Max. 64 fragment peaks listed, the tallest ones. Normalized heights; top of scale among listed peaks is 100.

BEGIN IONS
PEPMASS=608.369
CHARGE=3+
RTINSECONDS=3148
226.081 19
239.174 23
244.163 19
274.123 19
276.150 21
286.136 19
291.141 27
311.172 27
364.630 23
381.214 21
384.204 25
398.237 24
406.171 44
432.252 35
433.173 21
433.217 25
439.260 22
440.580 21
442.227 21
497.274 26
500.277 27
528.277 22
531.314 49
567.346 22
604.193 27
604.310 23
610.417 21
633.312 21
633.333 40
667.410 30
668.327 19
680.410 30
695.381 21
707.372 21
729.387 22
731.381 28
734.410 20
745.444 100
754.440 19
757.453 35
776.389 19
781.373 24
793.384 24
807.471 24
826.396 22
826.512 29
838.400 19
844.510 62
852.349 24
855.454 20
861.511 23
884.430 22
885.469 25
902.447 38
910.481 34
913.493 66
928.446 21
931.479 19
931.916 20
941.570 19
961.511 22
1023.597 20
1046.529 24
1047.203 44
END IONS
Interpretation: SIIKPQVNVVTIVDGLK
Estimated confidence: fairly high, 90%
Calculated monoisotopic mass: 1822.0928 Da | Bond coverage: 5 of 16 | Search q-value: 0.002 | Order not shown by the fragments: S1-Q6, V7-V9, T11-I12, D14-K17
Annotation:
- 432.252: y4
- 531.314: y5
- 667.410: b6
- 745.444: y7
- 826.512: y8-H2O
- 844.510: y8

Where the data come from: Sampled organism(s): Arabidopsis thaliana. Proteolysis was carried out with trypsin. Data acquired on maXis.